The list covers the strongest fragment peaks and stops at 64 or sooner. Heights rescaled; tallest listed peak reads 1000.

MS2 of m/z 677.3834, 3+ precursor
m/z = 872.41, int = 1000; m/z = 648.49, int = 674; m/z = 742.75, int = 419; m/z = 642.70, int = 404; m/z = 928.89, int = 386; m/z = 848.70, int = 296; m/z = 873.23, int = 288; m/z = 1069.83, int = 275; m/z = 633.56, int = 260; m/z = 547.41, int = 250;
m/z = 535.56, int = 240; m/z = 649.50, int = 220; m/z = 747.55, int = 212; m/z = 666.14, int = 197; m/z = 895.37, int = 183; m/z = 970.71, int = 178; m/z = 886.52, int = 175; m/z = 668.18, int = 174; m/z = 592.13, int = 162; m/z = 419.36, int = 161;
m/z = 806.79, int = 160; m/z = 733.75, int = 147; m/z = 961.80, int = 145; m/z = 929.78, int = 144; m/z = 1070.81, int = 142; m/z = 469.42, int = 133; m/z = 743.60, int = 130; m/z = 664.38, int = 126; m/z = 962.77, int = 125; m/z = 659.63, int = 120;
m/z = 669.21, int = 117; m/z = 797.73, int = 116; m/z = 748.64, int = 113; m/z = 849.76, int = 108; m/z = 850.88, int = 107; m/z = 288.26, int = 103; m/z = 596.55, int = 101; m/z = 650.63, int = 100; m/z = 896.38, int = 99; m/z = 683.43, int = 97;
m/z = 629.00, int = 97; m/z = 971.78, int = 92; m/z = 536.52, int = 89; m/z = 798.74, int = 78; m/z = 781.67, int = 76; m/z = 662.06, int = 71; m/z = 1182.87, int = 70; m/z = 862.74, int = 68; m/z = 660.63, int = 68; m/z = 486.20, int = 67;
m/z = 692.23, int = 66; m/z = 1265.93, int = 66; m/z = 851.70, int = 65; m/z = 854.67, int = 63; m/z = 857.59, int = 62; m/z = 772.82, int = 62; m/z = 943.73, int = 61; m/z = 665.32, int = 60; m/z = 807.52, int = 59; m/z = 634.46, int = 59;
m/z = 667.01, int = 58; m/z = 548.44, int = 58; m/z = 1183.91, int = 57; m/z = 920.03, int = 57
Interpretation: LQAGVTATDLVLTVTQMLR, probability 99%
Molecular formula: C88H156N24O28S | Monoisotopic mass: 2029.1242 Da | Precursor error: +2.1 ppm | Intensity explained: 71% | Backbone bonds with an ion: 12 of 18 | Observed mass: 2029.128 Da | Order not fixed by the main ion series: L1-Q2, A3-V5, T6-D9
Marked peaks: 288.26 y2 | 419.36 y3 | 469.42 b5 | 486.20 b10^2 | 535.56 b11^2 | 547.41 y4 | 548.44 y4 isotope | 592.13 b12^2 | 633.56 b13-H2O^2 | 642.70 b13^2 | 648.49 y5 | 649.50 y5 isotope | 692.23 b14^2 | 733.75 b15-H2O^2 | 742.75 b15^2 or b8 | 747.55 y6 | 748.64 y6 isotope | 772.82 y14-H2O^2 | 781.67 y14^2 | 797.73 b16-H2O^2 | 806.79 b16^2 | 848.70 y7 | 849.76 y7 isotope | 857.59 b9 | 872.41 b17^2 | 895.37 y17^2 | 928.89 b18^2 | 943.73 y8-H2O | 961.80 y8 | 970.71 b10 | 971.78 b10 isotope | 1069.83 b11 | 1070.81 b11 isotope | 1182.87 b12 | 1183.91 b12 isotope | 1265.93 b13-H2O

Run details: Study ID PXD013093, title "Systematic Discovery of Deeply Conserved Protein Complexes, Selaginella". Source species: Selaginella moellendorffii. Recorded for this sample: run type: fraction series; material: green tissue; extract: native protein extract, size exclusion chromatography; fraction: SEC fraction 23. The proteins had been digested by trypsin. Mass spectrometer: Orbitrap Fusion Lumos. Fragments were measured at unit resolution, so match them within 0.5 m/z.